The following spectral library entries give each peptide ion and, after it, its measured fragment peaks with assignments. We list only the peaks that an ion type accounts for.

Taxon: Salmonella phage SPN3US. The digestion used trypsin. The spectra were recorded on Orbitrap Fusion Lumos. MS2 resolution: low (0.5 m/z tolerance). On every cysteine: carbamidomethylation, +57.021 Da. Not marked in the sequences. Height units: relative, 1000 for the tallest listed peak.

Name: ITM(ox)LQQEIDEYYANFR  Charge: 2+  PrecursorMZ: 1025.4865
120.13 [490] imm F
136.15 [460] imm Y
175.19 [907] y1
197.13 [527] b2-H2O
322.16 [435] y2
344.12 [797] b3-H2O
362.14 [1000] b3
436.27 [620] y3
475.25 [416] b4
507.23 [912] y4
575.25 [321] a5
670.33 [804] y5
833.36 [649] y6
962.37 [992] y7
1077.41 [882] y8
1190.49 [522] y9
1319.53 [456] y10
How sure: confident

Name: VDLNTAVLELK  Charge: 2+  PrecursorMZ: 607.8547
147.16 [376] y1
187.07 [671] a2
215.15 [896] b2
243.17 [254] y2-NH3
260.15 [503] y2
328.16 [327] b3
389.28 [289] y3
502.32 [418] y4
599.02 [599] precursor-H2O^2+
601.48 [469] y5
672.50 [572] y6
713.42 [629] b7
773.51 [945] y7
826.44 [613] b8
870.51 [283] y8-NH3
887.55 [1000] y8
1000.69 [554] y9
1115.76 [343] y10
How sure: confident

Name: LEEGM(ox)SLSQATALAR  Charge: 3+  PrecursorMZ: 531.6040
157.11 [375] y1-H2O
175.15 [430] y1
215.21 [598] a2
229.14 [191] y2-NH3
243.16 [486] b2
246.20 [184] y2
359.23 [473] y3
430.34 [652] y4
432.27 [169] b8^2+
487.32 [449] b9-H2O^2+
522.85 [708] b10-H2O^2+
602.35 [1000] y6
603.32 [177] y6 iso1
645.32 [230] b6-H2O
663.29 [382] b6
730.44 [265] y7
800.41 [173] y8-NH3
817.45 [596] y8
How sure: confident

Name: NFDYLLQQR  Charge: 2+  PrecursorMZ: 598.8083
120.03 [499] imm F
136.14 [204] imm Y
175.09 [277] y1
234.18 [858] a2
245.09 [185] b2-NH3
262.14 [327] b2
303.25 [122] y2
360.11 [148] b3-NH3
377.15 [287] b3
431.18 [293] y3
544.25 [576] y4
657.32 [441] y5
738.38 [245] a6
820.38 [545] y6
821.25 [132] y6 iso1
935.45 [1000] y7
936.51 [134] y7 iso1
How sure: confident

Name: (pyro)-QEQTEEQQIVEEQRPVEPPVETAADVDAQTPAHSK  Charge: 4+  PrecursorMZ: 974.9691
213.12 [284] a2
234.16 [196] y2
241.16 [341] b2
341.16 [216] a3
369.10 [927] b3
370.14 [204] b3 iso1
371.19 [263] y3
442.23 [152] y4 or a4
452.23 [870] b4-H2O
453.26 [348] b4-H2O iso1
470.29 [726] b4
539.35 [879] y5
581.22 [654] b5-H2O
599.23 [282] b5
640.39 [350] y6
839.51 [506] y8
917.58 [1000] y18^2+
954.50 [698] y9
955.45 [226] y9 iso1
967.39 [367] b8-NH3
968.37 [214] b8-NH3 iso1
1053.63 [334] y10
1080.27 [307] y21^2+
1168.59 [260] y11
1239.68 [188] y12
How sure: confident